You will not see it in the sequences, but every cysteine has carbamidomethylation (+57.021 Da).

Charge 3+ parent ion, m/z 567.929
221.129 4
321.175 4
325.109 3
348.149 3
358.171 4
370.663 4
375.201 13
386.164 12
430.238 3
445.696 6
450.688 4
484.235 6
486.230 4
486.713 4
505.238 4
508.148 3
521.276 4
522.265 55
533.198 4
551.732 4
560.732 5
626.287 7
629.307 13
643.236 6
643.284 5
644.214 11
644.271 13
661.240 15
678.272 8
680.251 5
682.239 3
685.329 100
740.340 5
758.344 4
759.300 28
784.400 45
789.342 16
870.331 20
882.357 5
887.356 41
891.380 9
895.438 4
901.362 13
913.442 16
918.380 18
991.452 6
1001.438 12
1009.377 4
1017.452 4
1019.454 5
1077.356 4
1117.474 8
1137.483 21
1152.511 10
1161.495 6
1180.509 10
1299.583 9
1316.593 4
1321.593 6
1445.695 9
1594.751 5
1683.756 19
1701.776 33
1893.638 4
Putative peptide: CPKCDKEVYFAER (0.99)
Modifications: only the fixed ones | Chemical formula: C73H112N20O23S2 | Protein match: Cysteine-rich protein 1 (Crip1, P63254) | Protein positions: 4-16 | Measured neutral mass: 1700.765 Da | Order taken from the database: C1-K3, C4-D5, A11-R13
Peak identities:
221.129 4 ?
321.175 4 ?
325.109 3 ?
348.149 3 ?
358.171 4 y3-NH3
370.663 4 ?
375.201 13 y3
386.164 12 b6-H2O++
430.238 3 ?
445.696 6 ?
450.688 4 b7-H2O++
484.235 6 ?
486.230 4 ?
486.713 4 ?
505.238 4 y4-NH3
508.148 3 ?
521.276 4 y8++
522.265 55 y4
533.198 4 internal CDKE
551.732 4 ?
560.732 5 ?
626.287 7 ?
629.307 13 internal PKCDK
643.236 6 b5-H2O
643.284 5 ?
644.214 11 b5-NH3
644.271 13 ?
661.240 15 b5
678.272 8 ?
680.251 5 ?
682.239 3 ?
685.329 100 y5
740.340 5 ?
758.344 4 ?
759.300 28 ?
784.400 45 y6
789.342 16 b6
870.331 20 ?
882.357 5 ?
887.356 41 ?
891.380 9 ?
895.438 4 y7-H2O
901.362 13 b7-NH3
913.442 16 y7
918.380 18 b7
991.452 6 ?
1001.438 12 ?
1009.377 4 ?
1017.452 4 b8
1019.454 5 ?
1077.356 4 ?
1117.474 8 ?
1137.483 21 ?
1152.511 10 a9
1161.495 6 ?
1180.509 10 b9
1299.583 9 y10-NH3
1316.593 4 y10
1321.593 6 ?
1445.695 9 ?
1594.751 5 ?
1683.756 19 ?
1701.776 33 parent
1893.638 4 ?

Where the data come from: The sample was prepared from Mus musculus. Sample conditions: material: sperm from caudal epididymis; time: 8 weeks old; multiplexed genotypes: Tmem232 knockout and wild type. Digestion was done with trypsin. The peptides were measured on timsTOF Pro. Where isotope peaks gave a fragment's charge, it was converted to its singly charged m/z.